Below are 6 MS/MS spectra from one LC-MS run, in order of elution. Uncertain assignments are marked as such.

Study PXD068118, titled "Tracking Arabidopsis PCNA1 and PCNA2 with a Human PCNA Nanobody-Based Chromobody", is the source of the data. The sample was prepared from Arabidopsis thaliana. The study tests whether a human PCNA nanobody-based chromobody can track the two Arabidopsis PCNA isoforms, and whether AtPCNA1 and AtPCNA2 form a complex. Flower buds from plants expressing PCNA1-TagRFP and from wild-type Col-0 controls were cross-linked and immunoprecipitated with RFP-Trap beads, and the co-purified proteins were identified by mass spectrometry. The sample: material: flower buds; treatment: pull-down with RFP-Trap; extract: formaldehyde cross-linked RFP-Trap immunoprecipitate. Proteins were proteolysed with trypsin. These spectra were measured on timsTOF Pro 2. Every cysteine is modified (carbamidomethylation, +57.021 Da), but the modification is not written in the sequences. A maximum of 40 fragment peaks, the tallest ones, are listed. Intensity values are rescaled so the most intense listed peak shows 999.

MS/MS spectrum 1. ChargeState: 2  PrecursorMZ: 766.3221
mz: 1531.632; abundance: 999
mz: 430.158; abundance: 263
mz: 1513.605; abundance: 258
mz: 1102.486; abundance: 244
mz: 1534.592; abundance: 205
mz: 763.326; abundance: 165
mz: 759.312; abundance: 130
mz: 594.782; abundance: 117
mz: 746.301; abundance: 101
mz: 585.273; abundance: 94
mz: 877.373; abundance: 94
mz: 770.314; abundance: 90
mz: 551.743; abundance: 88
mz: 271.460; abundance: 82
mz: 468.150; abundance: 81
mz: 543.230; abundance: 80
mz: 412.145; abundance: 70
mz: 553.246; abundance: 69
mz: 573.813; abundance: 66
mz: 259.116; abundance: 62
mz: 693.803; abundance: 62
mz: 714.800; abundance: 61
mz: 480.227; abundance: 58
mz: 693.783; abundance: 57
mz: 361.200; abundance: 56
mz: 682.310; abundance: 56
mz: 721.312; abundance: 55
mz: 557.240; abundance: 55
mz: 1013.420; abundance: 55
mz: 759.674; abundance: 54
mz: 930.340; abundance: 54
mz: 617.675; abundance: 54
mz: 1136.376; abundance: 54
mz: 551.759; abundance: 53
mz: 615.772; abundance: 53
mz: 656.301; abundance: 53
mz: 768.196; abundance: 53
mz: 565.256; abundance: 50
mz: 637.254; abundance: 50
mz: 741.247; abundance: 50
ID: EN[Deamidated]GQPQNCGGQWR
Posterior probability: 0.80
Fragment matches: 361.200 (y2) | 412.145 (b4-18) | 430.158 (b4) | 543.230 (y9-17(2+)) | 551.743 (y9(2+)) | 615.772 (y10(2+)) | 637.254 (b6-18) | 746.301 (y6-17) | 763.326 (y6) | 877.373 (y7) | 1102.486 (y9) | 1531.632 (precursor)

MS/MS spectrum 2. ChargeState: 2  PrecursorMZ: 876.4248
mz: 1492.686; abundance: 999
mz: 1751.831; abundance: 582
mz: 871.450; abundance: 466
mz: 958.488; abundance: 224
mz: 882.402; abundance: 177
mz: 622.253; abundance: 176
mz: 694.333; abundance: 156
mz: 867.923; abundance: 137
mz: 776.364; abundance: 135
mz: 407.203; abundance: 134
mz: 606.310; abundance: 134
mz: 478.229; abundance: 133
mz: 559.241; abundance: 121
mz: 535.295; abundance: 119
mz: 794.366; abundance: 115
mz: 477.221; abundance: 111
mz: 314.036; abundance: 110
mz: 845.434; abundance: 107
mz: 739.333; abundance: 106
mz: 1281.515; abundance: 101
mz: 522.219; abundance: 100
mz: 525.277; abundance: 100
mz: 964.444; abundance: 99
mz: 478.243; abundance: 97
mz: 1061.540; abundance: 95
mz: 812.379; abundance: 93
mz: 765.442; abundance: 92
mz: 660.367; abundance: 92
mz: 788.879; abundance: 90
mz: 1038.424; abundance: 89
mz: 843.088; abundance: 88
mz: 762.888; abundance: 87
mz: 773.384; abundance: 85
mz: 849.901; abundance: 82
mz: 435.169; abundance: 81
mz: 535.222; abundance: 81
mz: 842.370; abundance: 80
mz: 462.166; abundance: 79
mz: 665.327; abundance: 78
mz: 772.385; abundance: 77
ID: SAELNKEVSTNTAM[Oxidation]IQ
Posterior probability: 0.80
Fragment matches: 407.203 (y3) | 478.229 (y4) | 772.385 (b7) | 776.364 (y7-18) | 788.879 (y14-17(2+)) | 794.366 (y7) | 867.923 (precursor-17(2+)) | 871.450 (b8) | 958.488 (b9) | 1492.686 (b14)

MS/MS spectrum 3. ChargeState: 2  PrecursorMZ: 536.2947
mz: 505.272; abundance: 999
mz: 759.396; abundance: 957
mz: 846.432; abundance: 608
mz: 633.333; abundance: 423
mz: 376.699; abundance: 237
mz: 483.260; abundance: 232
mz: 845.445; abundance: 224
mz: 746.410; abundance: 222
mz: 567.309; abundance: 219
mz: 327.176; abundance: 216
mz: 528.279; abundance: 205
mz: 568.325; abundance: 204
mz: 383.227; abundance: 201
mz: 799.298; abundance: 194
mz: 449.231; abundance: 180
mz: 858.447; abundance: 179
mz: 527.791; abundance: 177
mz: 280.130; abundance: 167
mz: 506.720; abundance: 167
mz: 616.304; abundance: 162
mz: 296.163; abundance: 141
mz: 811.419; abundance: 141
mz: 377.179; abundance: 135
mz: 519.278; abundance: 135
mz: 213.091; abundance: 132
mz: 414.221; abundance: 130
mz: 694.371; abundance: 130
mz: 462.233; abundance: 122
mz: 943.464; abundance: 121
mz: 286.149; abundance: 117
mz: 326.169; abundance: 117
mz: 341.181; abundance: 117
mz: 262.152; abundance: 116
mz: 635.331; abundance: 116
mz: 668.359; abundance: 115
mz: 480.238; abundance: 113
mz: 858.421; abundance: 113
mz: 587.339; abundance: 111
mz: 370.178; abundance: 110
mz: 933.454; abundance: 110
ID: [Delta:H(2)C(2)]-LGELQTTAGR
Posterior probability: 0.40
Fragment matches: 286.149 (y3-17) | 326.169 (b3) | 505.272 (y5) | 567.309 (b5) | 616.304 (y6-17) | 633.333 (y6) | 668.359 (b6) | 746.410 (y7) | 858.421 (y8-17)

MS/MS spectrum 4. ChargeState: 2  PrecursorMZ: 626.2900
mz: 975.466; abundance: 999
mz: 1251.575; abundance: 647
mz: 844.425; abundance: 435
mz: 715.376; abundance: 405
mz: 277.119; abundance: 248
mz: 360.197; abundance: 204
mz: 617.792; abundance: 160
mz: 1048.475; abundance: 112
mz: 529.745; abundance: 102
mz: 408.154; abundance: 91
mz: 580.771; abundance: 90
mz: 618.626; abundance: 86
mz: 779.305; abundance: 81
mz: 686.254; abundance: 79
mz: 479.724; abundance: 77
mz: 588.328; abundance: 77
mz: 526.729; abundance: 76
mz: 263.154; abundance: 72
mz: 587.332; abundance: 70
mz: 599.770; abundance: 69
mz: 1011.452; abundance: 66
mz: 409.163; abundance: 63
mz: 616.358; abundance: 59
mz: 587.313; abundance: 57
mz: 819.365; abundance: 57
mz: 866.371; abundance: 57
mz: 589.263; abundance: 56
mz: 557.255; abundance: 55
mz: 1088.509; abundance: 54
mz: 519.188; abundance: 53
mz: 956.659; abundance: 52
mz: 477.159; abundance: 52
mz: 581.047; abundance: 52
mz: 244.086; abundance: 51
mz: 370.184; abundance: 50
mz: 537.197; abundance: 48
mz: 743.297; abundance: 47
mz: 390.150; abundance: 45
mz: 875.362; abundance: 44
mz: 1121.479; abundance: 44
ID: FEMEQNLRQG
Posterior probability: 0.99
Monoisotopic mass: 1250.5714 Da; Mass error: -4.7 ppm; Order taken from the database: F1-E2, Q9-G10
Fragment matches: 277.119 (b2) | 360.197 (y3) | 390.150 (b3-18) | 408.154 (b3) | 479.724 (y8-17(2+)) | 519.188 (b4-18) | 537.197 (b4) | 587.332 (y5) | 617.792 (precursor-17(2+)) | 715.376 (y6) | 779.305 (b6) | 844.425 (y7) | 875.362 (b7-17) | 975.466 (y8) | 1048.475 (b8) | 1251.575 (precursor)

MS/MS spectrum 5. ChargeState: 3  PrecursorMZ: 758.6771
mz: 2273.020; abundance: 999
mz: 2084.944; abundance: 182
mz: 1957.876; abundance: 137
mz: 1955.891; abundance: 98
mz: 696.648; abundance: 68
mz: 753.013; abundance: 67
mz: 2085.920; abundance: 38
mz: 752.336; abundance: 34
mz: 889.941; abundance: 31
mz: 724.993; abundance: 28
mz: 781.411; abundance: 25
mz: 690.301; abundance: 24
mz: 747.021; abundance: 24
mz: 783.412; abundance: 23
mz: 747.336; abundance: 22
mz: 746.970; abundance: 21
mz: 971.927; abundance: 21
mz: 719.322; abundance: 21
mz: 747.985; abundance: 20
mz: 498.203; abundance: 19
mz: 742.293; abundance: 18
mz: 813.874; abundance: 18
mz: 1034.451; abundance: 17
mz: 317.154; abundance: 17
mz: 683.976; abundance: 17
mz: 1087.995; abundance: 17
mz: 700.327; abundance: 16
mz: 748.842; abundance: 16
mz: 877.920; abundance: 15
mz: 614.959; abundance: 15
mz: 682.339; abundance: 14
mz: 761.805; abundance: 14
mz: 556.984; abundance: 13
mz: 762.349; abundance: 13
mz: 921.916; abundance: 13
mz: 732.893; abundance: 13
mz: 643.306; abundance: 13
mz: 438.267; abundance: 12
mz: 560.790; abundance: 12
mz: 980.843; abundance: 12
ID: TSQN[Deamidated]SELNNM[Oxidation]Q[Deamidated]DLVEDYKK
Posterior probability: 0.35
Runners-up: TSQNSELNNM[Oxidation]Q[Deamidated]DLVEDYKK via the M+1 peak, 0.25; TSQN[Deamidated]SELNN[Deamidated]M[Oxidation]QDLVEDYKK, 0.15; TSQ[Deamidated]NSELNNM[Oxidation]Q[Deamidated]DLVEDYKK, 0.10
Fragment matches (first sequence): 438.267 (y3) | 560.790 (y9-18(2+)) | 643.306 (y10(2+)) | 682.339 (y5) | 700.327 (y11(2+)) | 724.993 (y18(3+)) | 748.842 (y12-17(2+)) | 753.013 (precursor-17(3+)) | 781.411 (y6) | 813.874 (y13(2+)) | 921.916 (y15(2+)) | 1034.451 (y17-18(2+)) | 1957.876 (y16) | 2085.920 (y17)

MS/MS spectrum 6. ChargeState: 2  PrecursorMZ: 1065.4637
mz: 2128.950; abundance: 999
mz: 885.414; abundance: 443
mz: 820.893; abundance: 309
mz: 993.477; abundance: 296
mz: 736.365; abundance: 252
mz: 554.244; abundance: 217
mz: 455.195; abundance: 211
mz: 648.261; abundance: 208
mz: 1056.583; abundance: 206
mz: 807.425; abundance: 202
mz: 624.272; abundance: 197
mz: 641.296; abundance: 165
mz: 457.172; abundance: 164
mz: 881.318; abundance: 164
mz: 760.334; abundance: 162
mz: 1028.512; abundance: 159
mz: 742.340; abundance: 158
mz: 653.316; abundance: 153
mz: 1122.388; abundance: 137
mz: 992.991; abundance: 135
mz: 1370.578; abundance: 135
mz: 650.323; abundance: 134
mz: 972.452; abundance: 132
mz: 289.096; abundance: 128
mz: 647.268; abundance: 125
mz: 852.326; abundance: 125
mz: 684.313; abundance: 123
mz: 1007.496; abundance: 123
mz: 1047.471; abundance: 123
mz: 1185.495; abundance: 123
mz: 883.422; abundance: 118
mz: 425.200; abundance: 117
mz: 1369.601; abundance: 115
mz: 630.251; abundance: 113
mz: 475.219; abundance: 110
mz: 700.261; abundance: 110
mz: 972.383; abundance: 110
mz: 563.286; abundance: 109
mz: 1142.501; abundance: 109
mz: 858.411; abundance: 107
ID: TSQNSELN[Deamidated]NMQDLVEDYK via the M+1 peak
Posterior probability: 0.25
Runners-up: TSQNSELN[Deamidated]N[Deamidated]MQDLVEDYK, 0.25; TSQNSELNN[Deamidated]MQ[Deamidated]DLVEDYK, 0.15; TSQNSELN[Deamidated]NMQ[Deamidated]DLVEDYK, 0.10
Fragment matches (first sequence): 425.200 (y3) | 554.244 (y4) | 647.268 (b6) | 653.316 (y5) | 742.340 (b7-18) | 760.334 (b7) | 972.383 (b9-17) | 1369.601 (y11)